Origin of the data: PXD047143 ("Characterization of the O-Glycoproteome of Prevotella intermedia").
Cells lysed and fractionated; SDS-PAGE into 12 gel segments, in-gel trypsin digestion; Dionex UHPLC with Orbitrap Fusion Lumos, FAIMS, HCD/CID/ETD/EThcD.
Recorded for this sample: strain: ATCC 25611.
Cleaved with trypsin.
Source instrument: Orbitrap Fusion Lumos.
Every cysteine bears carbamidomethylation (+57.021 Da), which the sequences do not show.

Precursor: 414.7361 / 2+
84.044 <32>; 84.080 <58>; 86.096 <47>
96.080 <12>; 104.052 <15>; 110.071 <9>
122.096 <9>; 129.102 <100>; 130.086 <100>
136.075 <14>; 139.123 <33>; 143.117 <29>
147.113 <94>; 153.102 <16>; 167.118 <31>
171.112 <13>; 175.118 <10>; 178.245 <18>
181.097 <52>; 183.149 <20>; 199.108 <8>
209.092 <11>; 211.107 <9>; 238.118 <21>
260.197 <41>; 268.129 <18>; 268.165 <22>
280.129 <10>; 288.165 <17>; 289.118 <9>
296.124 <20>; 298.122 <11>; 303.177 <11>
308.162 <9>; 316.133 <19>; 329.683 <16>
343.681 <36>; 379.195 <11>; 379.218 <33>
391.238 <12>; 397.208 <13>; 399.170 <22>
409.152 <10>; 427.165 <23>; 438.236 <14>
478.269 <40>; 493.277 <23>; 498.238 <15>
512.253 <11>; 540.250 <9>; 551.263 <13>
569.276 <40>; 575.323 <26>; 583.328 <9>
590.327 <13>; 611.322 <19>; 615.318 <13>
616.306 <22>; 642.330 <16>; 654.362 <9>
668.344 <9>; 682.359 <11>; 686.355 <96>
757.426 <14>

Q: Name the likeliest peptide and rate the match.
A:
1. [-17.0265]-QVINMLK | 95%

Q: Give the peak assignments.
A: y1-NH3+ at 130.086 | y1-H2O+ at 129.102 | y1+ at 147.113 | imm K-NH3 at 84.080 | imm L/I at 86.096 | y2+ at 260.197 | b5+ at 569.276 | a1+ at 84.044 | imm M at 104.052 | b4+ at 438.236 | b5-H2O+ at 551.263 | y3+ at 391.238 | b6+ at 682.359 | b2+ at 211.107 | a6+ at 654.362

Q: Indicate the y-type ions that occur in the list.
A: y1, y2 and y3.

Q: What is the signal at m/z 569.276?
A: The peak at m/z 569.276 belongs to b5+, i.e. the first 5 residues (QVINM), charge 1+.

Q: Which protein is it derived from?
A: Glutamate mutase epsilon subunit (glmE, A0A2A6ECZ2), residues 349 to 355.